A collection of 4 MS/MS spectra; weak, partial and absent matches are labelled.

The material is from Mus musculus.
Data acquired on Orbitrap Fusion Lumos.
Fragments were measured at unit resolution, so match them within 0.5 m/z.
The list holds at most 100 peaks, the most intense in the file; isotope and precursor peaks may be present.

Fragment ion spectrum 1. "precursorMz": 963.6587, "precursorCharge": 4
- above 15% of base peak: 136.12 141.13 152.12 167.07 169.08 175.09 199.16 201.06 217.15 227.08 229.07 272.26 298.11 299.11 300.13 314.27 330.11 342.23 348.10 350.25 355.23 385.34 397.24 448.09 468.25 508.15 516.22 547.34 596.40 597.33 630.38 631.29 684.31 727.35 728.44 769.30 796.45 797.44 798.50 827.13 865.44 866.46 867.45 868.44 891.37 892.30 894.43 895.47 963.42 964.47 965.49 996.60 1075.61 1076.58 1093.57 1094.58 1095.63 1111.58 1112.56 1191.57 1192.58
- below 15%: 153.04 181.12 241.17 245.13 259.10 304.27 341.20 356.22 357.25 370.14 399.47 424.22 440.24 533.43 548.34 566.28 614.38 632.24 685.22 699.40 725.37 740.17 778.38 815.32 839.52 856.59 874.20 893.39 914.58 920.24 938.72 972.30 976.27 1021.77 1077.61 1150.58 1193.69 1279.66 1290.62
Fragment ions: none
Leading candidate: unassigned

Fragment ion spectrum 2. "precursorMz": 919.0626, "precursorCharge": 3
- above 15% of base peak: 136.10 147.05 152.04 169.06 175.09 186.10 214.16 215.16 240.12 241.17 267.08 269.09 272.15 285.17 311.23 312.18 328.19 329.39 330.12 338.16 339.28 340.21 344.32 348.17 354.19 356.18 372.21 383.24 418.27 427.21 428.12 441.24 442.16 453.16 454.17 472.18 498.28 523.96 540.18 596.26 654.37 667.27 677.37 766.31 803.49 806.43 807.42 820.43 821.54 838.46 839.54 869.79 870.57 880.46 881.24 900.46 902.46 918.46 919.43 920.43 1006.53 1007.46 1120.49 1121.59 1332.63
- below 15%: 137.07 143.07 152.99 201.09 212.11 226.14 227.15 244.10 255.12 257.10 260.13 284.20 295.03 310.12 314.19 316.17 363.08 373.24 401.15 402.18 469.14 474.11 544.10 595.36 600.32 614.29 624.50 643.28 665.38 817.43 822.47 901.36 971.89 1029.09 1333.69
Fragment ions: none
Leading candidate: no reliable match

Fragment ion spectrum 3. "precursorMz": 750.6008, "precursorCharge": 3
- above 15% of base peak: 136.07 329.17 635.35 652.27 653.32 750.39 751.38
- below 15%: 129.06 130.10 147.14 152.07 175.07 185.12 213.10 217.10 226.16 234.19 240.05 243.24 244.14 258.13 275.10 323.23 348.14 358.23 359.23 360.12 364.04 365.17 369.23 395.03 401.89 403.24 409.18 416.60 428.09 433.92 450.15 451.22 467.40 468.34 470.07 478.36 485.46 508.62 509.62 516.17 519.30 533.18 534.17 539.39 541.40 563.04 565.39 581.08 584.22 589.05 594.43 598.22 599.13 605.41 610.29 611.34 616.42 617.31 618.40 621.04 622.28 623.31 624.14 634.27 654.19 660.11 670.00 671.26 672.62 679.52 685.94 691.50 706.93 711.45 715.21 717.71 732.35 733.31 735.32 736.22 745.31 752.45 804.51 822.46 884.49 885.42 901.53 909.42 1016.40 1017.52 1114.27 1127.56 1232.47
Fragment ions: 671.26 (y10++), 129.06 (y1-H2O), 428.09 (b4-H2O), 275.10 (y2), 634.27 (y5), 715.21 (y11++), 147.14 (y1), 519.30 (y4), 533.18 (b5), 735.32 (b7), 909.42 (b9), 822.46 (b8)
Leading candidate: KETSSSDSSEDS(ph)S(ph)EDEDKK (65%) / KETSSSDSS(ph)EDSS(ph)EDEDKK (15%) / KETSSSDS(ph)SEDSS(ph)EDEDKK (5%) / KETSSSDSS(ph)EDS(ph)SEDEDKK (5%)
The peaks do not settle the modification site.

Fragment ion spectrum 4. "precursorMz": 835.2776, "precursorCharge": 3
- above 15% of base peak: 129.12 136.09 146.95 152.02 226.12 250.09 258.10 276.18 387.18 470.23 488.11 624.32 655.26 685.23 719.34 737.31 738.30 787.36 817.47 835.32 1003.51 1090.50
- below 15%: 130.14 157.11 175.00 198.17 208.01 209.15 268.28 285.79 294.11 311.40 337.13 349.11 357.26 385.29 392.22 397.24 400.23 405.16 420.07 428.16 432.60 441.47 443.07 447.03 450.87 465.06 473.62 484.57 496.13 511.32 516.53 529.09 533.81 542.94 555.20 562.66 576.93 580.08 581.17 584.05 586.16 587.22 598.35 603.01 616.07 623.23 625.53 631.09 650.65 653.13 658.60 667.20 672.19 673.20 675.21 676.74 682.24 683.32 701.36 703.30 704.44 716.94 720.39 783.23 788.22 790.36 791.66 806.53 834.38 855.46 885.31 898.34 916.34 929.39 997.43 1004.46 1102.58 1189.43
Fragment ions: 146.95 (y1), 276.18 (y2), 616.07 (b6), 703.30 (b7), 405.16 (y3), 529.09 (b5), 790.36 (b8), 701.36 (y5), 473.62 (b10-H3PO4++), 653.13 (b13++), 704.44 (b7 13C), 675.21 (a7)
Leading candidate: (ac)-AEAKSSSSS(ph)SSSSSEDS(ph)S(ph)EEEK (45%) / (ac)-AEAKSSSSS(ph)SSSSS(ph)EDSS(ph)EEEK (20%) / (ac)-AEAKSSSSS(ph)SSS(ph)SSEDSS(ph)EEEK (10%) / (ac)-AEAKSSSSS(ph)SSSS(ph)SEDSS(ph)EEEK (10%)
The peaks do not settle the modification site.